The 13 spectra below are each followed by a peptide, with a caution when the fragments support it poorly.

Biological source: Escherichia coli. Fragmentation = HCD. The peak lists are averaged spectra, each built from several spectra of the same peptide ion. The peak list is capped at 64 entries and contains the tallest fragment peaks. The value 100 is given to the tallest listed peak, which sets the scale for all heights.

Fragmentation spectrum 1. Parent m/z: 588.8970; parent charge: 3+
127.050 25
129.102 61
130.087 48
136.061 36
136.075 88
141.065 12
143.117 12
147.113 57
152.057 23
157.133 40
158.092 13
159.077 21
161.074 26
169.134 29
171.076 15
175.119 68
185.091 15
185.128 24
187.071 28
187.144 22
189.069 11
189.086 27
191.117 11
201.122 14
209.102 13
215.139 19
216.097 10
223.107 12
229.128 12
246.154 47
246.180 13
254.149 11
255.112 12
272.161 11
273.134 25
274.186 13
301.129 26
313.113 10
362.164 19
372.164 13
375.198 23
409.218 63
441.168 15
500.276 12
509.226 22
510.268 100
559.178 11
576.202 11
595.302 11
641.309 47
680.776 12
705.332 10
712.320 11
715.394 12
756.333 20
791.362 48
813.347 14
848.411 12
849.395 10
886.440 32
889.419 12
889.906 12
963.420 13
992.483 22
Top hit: GN[+0.9840]GEDSYGGNGDMTYAR
Probability correct: 60%
Next best: GNGEDSYGGN[+0.9840]GDMTYAR (25%)
Too few site-determining ions to place the modification firmly.
Fragment annotation, assuming the first: y1+ at 175.119, y2+ at 246.154, y3+ at 409.218, y4+ at 510.268, y5+ at 641.309, y6+ at 756.333, y7+ at 813.347, y1-NH3+ at 158.092, y2-NH3+ at 229.128, immonium Y at 136.075

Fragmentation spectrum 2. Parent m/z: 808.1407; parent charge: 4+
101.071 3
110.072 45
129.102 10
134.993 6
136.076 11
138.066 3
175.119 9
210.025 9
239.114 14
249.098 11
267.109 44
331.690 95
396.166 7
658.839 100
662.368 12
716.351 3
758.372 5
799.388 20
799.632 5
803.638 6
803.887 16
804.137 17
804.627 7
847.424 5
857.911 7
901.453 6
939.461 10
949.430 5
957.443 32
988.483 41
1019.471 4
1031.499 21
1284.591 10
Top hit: HEFNYQQAVERLPGEDPSQLNDPAYRR
Probability correct: 90%
Fragment annotation: y1+ at 175.119, y5+ at 662.368, y5++ at 331.690, y11++ at 658.839, y12++ at 716.351, y15++ at 857.911, y23+++ at 901.453, y24+++ at 939.461, y25+++ at 988.483, y26+++ at 1031.499, b2+ at 267.109, b12++ at 758.372, b16++ at 957.443, b22++ at 1284.591, b2-H2O+ at 249.098, b3-H2O+ at 396.166, a2+ at 239.114, precursor-H2O++++ at 803.638, precursor-NH3++++ at 803.887, immonium Q at 101.071, immonium H at 110.072, immonium Y at 136.076, precursor-NH3++++ M+1 at 804.137

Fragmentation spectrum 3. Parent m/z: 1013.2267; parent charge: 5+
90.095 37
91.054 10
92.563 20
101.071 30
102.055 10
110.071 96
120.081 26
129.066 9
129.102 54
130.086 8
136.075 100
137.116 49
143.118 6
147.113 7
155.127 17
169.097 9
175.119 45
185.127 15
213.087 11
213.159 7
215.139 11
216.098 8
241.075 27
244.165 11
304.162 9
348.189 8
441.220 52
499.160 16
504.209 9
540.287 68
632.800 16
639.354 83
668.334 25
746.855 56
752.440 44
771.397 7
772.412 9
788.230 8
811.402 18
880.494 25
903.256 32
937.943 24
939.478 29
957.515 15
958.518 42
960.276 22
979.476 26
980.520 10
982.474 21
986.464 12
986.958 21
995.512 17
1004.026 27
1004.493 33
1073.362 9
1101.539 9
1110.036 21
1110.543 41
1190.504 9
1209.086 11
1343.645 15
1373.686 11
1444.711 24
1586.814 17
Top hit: HCEEC[+57.0215]EDGLENYC[+57.0215]DHMTGTYNSPTPDEPGHTLGGYSQQIVVHER
Probability correct: 90%
Protein's organism: Escherichia coli
Fragment annotation: y1+ at 175.119, y2+ at 304.162, y3+ at 441.220, y4+ at 540.287, y5+ at 639.354, y6+ at 752.440, y7+ at 880.494, y14+ at 1586.814, y17++ at 939.478, y20++ at 1110.036, y22++ at 1209.086, b2+ at 241.075, b4+ at 499.160, b6+ at 788.230, b7+ at 903.256, b8+ at 960.276, b9+ at 1073.362, y20-NH3++ at 1101.539, int(PD) at 213.087, int(IV) at 213.159, int(TL) at 215.139, int(SQ) at 216.098, immonium Q at 101.071, immonium E at 102.055, immonium H at 110.071, immonium Y at 136.075, y20++ M+1 at 1110.543

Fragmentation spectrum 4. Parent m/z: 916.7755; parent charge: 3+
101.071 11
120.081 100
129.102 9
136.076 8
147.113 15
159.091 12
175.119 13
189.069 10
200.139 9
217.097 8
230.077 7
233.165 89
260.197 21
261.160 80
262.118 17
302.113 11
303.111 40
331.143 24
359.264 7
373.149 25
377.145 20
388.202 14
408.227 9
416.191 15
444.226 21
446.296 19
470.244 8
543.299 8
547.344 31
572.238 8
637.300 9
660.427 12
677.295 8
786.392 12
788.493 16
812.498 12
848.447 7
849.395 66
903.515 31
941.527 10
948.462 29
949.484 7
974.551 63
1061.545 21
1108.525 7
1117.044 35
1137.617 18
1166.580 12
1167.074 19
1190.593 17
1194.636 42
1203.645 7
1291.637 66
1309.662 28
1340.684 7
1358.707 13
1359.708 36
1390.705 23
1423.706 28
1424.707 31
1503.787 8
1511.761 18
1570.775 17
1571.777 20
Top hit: GMN[+0.9840]LVGYDAMAIGNHEFDNPLTVLR
Probability correct: 85%
Next best: GMNLVGYDAMAIGN[+0.9840]HEFDNPLTVLR (5%)
Too few site-determining ions to place the modification firmly.
Protein's organism: Escherichia coli
Fragment annotation, assuming the first: y1+ at 175.119, y7+ at 812.498, y10+ at 1203.645, y11+ at 1340.684, y13+ at 1511.761, y15++ at 848.447, y17++ at 949.484, y20++ at 1117.044, y21++ at 1166.580, b2+ at 189.069, y20-NH3++ at 1108.525, immonium F at 120.081, immonium Y at 136.076, y21++ M+1 at 1167.074

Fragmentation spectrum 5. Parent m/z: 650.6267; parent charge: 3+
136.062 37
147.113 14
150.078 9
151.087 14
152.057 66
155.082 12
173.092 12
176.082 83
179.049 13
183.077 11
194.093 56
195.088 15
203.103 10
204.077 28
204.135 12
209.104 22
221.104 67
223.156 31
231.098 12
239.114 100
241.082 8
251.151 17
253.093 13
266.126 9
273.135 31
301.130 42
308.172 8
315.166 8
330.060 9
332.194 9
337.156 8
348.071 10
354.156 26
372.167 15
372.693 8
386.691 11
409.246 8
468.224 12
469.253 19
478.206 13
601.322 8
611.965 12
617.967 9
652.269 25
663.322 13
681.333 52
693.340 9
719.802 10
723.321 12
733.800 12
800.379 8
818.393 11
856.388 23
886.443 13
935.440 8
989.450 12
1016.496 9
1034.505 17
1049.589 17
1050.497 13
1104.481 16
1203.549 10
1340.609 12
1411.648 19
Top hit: HTVEHS[+79.9663]VYVHPDHQGK
Probability correct: 99%
Protein's organism: Escherichia coli
Fragment annotation: y1+ at 147.113, y2+ at 204.135, y3+ at 332.194, y4+ at 469.253, y6+ at 681.333, y7+ at 818.393, y14++ at 856.388, b2+ at 239.114, y3-NH3+ at 315.166, y6-H2O+ at 663.322, y7-H2O+ at 800.379, y12-H3PO4++ at 693.340, b2-H2O+ at 221.104, b6-H3PO4++ at 337.156, b7-H3PO4++ at 386.691, b8-H3PO4+ at 935.440, b8-H3PO4++ at 468.224, b9-H3PO4+ at 1034.505, precursor-H3PO4+++ at 617.967, int(PDHQ) at 478.206

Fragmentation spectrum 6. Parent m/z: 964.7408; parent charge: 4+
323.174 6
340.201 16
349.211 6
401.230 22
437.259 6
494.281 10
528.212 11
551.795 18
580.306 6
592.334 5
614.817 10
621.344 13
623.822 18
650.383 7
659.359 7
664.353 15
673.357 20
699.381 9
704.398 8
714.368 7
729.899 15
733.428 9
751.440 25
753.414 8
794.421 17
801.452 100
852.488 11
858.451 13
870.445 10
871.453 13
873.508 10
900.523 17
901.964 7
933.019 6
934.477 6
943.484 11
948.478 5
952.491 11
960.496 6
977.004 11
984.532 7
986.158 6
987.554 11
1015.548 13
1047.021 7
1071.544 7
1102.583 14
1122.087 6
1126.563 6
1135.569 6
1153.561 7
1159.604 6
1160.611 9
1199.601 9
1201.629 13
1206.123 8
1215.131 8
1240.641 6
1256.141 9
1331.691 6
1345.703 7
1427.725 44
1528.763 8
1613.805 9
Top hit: HNLRAPLANN[+0.9840]GSVLEQSTPNKWPEWDVPGGQLTTK
Probability correct: 99%
Protein's organism: Escherichia coli
Fragment annotation: y3+ at 349.211, y7+ at 704.398, y8+ at 801.452, y8++ at 401.230, y9+ at 900.523, y10+ at 1015.548, y11+ at 1201.629, y13+ at 1427.725, y13++ at 714.368, y14+ at 1613.805, y15++ at 871.453, y17++ at 977.004, y21++ at 1199.601, y22++ at 1256.141, b5+ at 592.334, b8+ at 873.508, b8++ at 437.259, b9+ at 987.554, b9++ at 494.281, b10+ at 1102.583, b10++ at 551.795, b11+ at 1159.604, b11++ at 580.306, b12++ at 623.822, b13+ at 1345.703, b13++ at 673.357, b14++ at 729.899, b15++ at 794.421, b16++ at 858.451, b17++ at 901.964, b18++ at 952.491, b21++ at 1122.087, b22++ at 1215.131, b26+++ at 986.158, y20-NH3++ at 1126.563, b12-H2O++ at 614.817, b13-H2O++ at 664.353, b18-H2O++ at 943.484, b22-H2O++ at 1206.123, precursor-NH3++++ at 960.496, int(PNK) at 340.201, int(PEWD) at 528.212

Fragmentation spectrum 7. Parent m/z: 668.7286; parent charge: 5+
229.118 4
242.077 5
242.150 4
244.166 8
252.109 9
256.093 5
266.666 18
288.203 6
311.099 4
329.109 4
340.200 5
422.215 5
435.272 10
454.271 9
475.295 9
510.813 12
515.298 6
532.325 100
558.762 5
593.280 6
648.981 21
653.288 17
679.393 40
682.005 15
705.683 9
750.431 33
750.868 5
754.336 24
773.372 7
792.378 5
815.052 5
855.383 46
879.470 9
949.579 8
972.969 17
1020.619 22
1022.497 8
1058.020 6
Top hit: HNGGQVIHSADERVPFAEVASDGSEAFPFLR
Probability correct: 90%
Protein's organism: Escherichia coli
Fragment annotation: y2+ at 288.203, y3+ at 435.272, y4+ at 532.325, y4++ at 266.666, y5+ at 679.393, y5++ at 340.200, y6+ at 750.431, y7+ at 879.470, b2+ at 252.109, b6+ at 593.280, b8++ at 422.215, b11++ at 558.762, b14++ at 750.868, b18++ at 972.969, b18+++ at 648.981, b19++ at 1022.497, b19+++ at 682.005, b20++ at 1058.020, b20+++ at 705.683, y4-NH3+ at 515.298, int(EV) at 229.118

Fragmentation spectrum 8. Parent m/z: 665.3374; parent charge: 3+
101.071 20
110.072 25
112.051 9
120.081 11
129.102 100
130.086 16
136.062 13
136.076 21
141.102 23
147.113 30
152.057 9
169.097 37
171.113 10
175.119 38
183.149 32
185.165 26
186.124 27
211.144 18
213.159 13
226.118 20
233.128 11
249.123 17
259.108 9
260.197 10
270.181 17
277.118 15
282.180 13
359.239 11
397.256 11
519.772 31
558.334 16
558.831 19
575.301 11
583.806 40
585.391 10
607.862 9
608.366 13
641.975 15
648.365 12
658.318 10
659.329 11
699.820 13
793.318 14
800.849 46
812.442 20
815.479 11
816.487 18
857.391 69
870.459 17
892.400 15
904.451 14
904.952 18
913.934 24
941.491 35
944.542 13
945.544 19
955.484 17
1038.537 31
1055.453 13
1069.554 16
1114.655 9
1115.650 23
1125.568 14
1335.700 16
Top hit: GKN[+0.9840]DN[+0.9840]KPLSPETWQHLK
Probability correct: 99%
Protein's organism: Escherichia coli
Fragment annotation: y1+ at 147.113, y2+ at 260.197, y3+ at 397.256, y6+ at 812.442, y7+ at 941.491, y8+ at 1038.537, y8++ at 519.772, y9+ at 1125.568, y11+ at 1335.700, y15++ at 904.952, b2+ at 186.124, y1-H2O+ at 129.102, y1-NH3+ at 130.086, b2-NH3+ at 169.097, precursor-H2O+++ at 659.329, immonium Q at 101.071, immonium H at 110.072

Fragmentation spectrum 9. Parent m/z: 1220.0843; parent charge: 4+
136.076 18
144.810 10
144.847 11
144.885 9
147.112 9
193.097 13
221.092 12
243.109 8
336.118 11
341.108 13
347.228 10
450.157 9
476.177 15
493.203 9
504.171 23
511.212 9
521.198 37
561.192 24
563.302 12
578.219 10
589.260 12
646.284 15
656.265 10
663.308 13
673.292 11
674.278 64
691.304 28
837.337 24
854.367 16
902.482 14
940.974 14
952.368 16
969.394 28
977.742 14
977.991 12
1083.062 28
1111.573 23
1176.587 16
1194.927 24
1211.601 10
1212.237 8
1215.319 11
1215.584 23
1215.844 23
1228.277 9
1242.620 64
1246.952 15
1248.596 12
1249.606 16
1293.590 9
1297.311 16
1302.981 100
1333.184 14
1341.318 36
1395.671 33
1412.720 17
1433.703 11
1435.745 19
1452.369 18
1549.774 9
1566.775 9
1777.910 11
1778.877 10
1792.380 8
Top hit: GYDNAGLYDPAGVGGTHVMYVLHHADKPN[+0.9840]LYHGLPEN[+0.9840]PEISETVK
Probability correct: 80%
Next best: GYDN[+0.9840]AGLYDPAGVGGTHVMYVLHHADKPN[+0.9840]LYHGLPENPEISETVK (5%)
Too few site-determining ions to place the modification firmly.
Protein's organism: Escherichia coli
Fragment annotation, assuming the first: y1+ at 147.112, y3+ at 347.228, y5+ at 563.302, y8+ at 902.482, y31+++ at 1176.587, b2+ at 221.092, b3+ at 336.118, b4+ at 450.157, b5+ at 521.198, b6+ at 578.219, b7+ at 691.304, b8+ at 854.367, b9+ at 969.394, b34+++ at 1212.237, b5-NH3+ at 504.171, b6-NH3+ at 561.192, b7-H2O+ at 673.292, b7-NH3+ at 674.278, b8-NH3+ at 837.337, b9-NH3+ at 952.368, a2+ at 193.097, a5+ at 493.203, a7+ at 663.308, precursor-H2O++++ at 1215.584, int(NAG) at 243.109, immonium Y at 136.076, precursor-H2O++++ M+1 at 1215.844

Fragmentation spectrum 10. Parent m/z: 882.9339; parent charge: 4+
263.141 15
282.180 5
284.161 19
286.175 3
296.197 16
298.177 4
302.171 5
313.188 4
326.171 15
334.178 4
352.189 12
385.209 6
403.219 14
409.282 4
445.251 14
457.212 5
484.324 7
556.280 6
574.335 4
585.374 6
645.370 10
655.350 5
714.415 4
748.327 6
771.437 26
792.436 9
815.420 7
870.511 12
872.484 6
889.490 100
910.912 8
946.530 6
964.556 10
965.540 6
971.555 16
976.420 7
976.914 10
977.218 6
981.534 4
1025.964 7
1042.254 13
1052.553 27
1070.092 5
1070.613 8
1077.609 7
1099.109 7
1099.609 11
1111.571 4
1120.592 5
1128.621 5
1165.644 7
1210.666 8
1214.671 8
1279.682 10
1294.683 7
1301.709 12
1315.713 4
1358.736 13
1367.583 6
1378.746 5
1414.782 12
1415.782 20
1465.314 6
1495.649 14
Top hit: GQDDAIMEEHQIQPIDMVVVN[+0.9840]LYPFAQTVAR
Probability correct: 90%
Protein's organism: Escherichia coli
Fragment annotation: y5+ at 574.335, y6+ at 645.370, y7+ at 792.436, y8+ at 889.490, y8++ at 445.251, y9+ at 1052.553, y10+ at 1165.644, b12+ at 1367.583, b13+ at 1495.649, b13++ at 748.327, b16++ at 910.912, b17++ at 976.420, b18++ at 1025.964, int(PID) at 326.171, int(PIDM) at 457.212, int(PIDMV) at 556.280, int(PIDMVV) at 655.350, b17++ M+1 at 976.914

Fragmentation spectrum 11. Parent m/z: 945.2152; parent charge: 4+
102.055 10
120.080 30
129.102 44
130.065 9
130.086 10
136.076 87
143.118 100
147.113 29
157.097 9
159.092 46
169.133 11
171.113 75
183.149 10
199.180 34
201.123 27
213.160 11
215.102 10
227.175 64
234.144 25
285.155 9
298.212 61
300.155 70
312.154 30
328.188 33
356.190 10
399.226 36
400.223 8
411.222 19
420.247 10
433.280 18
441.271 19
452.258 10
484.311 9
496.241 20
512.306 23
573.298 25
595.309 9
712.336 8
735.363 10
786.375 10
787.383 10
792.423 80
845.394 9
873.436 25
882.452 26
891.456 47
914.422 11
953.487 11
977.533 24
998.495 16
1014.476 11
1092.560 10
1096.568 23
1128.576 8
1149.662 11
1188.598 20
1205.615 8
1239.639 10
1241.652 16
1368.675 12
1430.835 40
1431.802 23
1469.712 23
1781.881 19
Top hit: GIEVLLLSDRIDEWM[+15.9949]MN[+0.9840]YLTEFDGKPFQSVSK
Probability correct: 50%
Next best: GIEVLLLSDRIDEWMM[+15.9949]N[+0.9840]YLTEFDGKPFQSVSK (40%)
Too few site-determining ions to place the modification firmly.
Protein's organism: Escherichia coli
Fragment annotation, assuming the first: y1+ at 147.113, y2+ at 234.144, y4+ at 420.247, y7+ at 792.423, y9+ at 977.533, y10+ at 1092.560, y11+ at 1239.639, y12+ at 1368.675, y13+ at 1469.712, y13++ at 735.363, y15++ at 873.436, b2+ at 171.113, b3+ at 300.155, b4+ at 399.226, b5+ at 512.306, y1-H2O+ at 129.102, y1-NH3+ at 130.086, y8-NH3++ at 452.258, a2+ at 143.118, a5+ at 484.311, int(LL-CO) at 199.180, int(LS) at 201.123, int(VL) at 213.160, int(LL) at 227.175, immonium E at 102.055, immonium F at 120.080, immonium Y at 136.076, immonium W at 159.092, b4+ M+1 at 400.223

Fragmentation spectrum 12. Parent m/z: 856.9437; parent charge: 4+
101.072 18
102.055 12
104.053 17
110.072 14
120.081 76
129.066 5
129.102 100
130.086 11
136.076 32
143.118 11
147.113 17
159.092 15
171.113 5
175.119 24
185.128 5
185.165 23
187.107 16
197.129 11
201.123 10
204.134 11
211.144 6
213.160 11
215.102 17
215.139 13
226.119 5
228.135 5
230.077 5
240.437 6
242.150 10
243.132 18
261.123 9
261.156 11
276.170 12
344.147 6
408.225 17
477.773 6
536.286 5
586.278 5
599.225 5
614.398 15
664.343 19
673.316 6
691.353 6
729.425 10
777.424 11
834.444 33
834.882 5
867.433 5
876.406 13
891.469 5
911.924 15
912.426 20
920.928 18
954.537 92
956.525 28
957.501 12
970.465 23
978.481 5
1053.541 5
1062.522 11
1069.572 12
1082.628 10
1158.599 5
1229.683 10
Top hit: GSMDAHEVN[+0.9840]SLREEITAVLAAFKPQDQVVLR
Probability correct: 60%
Next best: none of these (40%)
Fragment annotation: y1+ at 175.119, y5+ at 614.398, y6+ at 729.425, y8+ at 954.537, y8++ at 477.773, y9+ at 1082.628, b6+ at 599.225, int(EVN[+0.9840]) at 344.147, immonium Q at 101.072, immonium E at 102.055, immonium M at 104.053, immonium H at 110.072, immonium F at 120.081

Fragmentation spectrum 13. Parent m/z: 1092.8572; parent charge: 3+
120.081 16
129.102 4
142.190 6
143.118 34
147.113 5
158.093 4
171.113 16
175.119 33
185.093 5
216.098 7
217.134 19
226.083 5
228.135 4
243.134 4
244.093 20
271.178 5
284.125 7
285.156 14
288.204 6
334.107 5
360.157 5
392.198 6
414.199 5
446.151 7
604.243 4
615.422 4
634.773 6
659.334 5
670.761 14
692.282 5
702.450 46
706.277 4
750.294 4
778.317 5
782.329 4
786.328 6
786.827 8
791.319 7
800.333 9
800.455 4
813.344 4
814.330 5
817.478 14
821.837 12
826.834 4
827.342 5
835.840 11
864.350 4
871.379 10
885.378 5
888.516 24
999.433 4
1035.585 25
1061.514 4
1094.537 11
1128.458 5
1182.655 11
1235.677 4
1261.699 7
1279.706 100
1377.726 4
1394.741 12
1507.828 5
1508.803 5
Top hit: GINESDMVLMPDASTAVIDPFFADSTLIIR plus a potassium ion in place of a proton (+37.956 Da), site not determined
Probability correct: 99%
Protein's organism: Escherichia coli
Fragment annotation: y1+ at 175.119, y2+ at 288.204, y5+ at 615.422, y6+ at 702.450, y7+ at 817.478, y8+ at 888.516, y9+ at 1035.585, y10+ at 1182.655, y11+ at 1279.706, y12+ at 1394.741, y13+ at 1507.828, b2+ at 171.113, b3+ at 285.156, b4+ at 414.199, b10+ at 1128.458, y1-NH3+ at 158.093, y2-NH3+ at 271.178, y7-NH3+ at 800.455, y11-H2O+ at 1261.699, a2+ at 143.118, int(NE-CO) at 216.098, int(NE-H2O) at 226.083, int(IN) at 228.135, int(NE) at 244.093, int(PDA) at 284.125, int(DPF) at 360.157, int(PFF) at 392.198, immonium F at 120.081